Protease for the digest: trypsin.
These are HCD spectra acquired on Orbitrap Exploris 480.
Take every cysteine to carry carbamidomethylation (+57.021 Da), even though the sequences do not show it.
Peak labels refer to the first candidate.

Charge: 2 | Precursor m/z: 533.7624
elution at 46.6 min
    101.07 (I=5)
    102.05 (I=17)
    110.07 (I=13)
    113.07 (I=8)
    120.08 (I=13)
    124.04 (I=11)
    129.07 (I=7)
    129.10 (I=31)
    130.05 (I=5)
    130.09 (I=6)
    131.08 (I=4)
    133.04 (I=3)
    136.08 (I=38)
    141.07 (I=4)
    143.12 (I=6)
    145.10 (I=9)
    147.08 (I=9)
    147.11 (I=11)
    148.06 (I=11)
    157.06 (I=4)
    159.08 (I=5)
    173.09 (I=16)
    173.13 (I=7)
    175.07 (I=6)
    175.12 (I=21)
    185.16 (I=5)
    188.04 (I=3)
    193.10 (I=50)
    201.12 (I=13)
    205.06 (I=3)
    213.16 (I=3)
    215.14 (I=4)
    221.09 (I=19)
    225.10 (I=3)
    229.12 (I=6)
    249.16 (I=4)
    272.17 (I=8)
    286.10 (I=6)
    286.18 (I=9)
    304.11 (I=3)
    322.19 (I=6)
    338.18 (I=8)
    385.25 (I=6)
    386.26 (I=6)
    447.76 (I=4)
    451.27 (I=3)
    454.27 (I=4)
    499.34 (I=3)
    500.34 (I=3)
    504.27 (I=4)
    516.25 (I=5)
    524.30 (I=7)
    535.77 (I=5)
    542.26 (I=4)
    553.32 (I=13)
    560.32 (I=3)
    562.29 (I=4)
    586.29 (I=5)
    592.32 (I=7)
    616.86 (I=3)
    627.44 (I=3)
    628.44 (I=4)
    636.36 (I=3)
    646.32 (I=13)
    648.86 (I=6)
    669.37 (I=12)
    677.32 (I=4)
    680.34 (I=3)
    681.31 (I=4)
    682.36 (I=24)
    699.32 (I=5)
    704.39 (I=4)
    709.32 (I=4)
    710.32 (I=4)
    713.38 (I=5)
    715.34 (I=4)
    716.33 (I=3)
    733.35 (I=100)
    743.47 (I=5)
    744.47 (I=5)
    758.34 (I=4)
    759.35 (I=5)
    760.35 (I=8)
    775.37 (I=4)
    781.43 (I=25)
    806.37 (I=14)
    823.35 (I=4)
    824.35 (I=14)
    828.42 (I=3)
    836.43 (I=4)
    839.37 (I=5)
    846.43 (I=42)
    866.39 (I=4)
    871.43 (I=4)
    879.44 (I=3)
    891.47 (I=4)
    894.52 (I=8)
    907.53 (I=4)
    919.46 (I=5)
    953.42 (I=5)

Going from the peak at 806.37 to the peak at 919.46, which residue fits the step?
It works out to 113.09, which fits leucine or isoleucine (L/I) (residue mass 113.08).

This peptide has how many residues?
Its length is 9 residues.

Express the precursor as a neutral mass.
1065.510 Da; that is (m/z − 1.00728) times 2.

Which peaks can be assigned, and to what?
  148.06 y(1)+
  646.32 y(5)+
  733.35 y(6)+
  846.43 y(7)+
  221.09 b(2)+
  806.37 b(7)+
  919.46 b(8)+
  130.05 y(1)-H2O+
  715.34 y(6)-H2O+
  716.33 y(6)-NH3+
  828.42 y(7)-H2O+
  193.10 a(2)+
  891.47 a(8)+
  102.05 imm(E)
  136.08 imm(Y)

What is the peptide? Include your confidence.
GYISNRDLE
Reliability: very high, 99%
Close rivals: none found
Further peaks fit a co-eluting peptide: TAIVEGLAHR (2+), giving b(2)+ 173.09, y(1)+ 175.12, b(3)+ 286.18, y(5)+ 553.32, y(6)+ 682.36, y(7)+ 781.43, y(8)+ 894.52